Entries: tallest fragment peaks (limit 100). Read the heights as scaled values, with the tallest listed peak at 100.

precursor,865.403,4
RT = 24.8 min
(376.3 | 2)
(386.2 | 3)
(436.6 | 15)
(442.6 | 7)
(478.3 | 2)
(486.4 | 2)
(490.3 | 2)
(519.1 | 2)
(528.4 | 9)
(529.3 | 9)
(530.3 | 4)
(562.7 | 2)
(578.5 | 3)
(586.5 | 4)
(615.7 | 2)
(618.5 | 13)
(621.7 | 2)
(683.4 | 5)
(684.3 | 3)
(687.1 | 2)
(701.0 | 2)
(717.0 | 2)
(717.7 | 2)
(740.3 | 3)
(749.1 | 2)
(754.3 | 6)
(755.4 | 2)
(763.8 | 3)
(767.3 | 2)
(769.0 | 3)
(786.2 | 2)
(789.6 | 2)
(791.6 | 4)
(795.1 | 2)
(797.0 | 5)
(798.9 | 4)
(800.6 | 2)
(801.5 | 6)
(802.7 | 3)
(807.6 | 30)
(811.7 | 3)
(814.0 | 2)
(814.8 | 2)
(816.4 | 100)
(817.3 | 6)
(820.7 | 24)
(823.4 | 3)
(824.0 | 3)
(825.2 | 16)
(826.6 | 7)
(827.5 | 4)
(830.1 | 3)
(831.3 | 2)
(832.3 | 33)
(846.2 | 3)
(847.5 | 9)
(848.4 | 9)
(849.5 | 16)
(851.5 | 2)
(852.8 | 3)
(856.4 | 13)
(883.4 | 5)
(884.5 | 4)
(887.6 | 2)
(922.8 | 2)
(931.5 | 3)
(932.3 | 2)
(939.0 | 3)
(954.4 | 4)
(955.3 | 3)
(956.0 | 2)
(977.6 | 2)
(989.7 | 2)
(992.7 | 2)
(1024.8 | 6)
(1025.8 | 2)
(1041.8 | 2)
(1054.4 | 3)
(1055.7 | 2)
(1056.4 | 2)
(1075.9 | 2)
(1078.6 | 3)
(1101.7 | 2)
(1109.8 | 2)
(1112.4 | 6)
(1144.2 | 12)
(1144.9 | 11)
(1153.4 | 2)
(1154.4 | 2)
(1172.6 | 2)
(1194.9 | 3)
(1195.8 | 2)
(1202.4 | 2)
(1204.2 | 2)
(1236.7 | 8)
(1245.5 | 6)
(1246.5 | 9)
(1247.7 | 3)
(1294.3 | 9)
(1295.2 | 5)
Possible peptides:
1. (tmt)-VAEPGAEATS(ph)STGEESGSEHPPAVPM(ox)HNK(tmt) isolated at M+1, 40%
2. (tmt)-VAEPGAEATSS(ph)TGEESGSEHPPAVPM(ox)HNK(tmt) isolated at M+1, 30%
3. (tmt)-VAEPGAEATSST(ph)GEESGSEHPPAVPM(ox)HNK(tmt) isolated at M+1, 15%
4. something unlisted, 15%
The peaks do not settle the modification site.
Protein match: Ribosomal RNA processing protein 1 homolog B (RRP1B, Q14684) | Taxon: Homo sapiens | Precursor neutral mass: 3457.583 Da (M+1 peak)
Fragment assignments (best match): 376.3 (y1) | 436.6 (y5^2+) | 618.5 (y9^2+) | 931.5 (y15^2+) | 683.4 (b5) | 754.3 (b6) | 883.4 (b7) | 954.4 (b8) | 528.4 (b9^2+) | 1294.3 (b24^2+) | 755.4 (b6 iso1) | 955.3 (b8 iso1)

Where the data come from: The sample was sourced from Homo sapiens. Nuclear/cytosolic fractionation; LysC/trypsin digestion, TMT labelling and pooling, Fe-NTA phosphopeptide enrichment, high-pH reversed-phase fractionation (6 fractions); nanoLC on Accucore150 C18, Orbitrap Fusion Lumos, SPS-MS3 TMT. Conditions of this sample: strain: HEK293T; material: cells; extract: phosphopeptide enrichment (Fe-NTA); fraction: 5. Digestion of the proteins employed trypsin. Note that the data were acquired on Orbitrap Fusion Lumos with CID fragmentation. The fragment scans are low resolution (about ±0.5 m/z).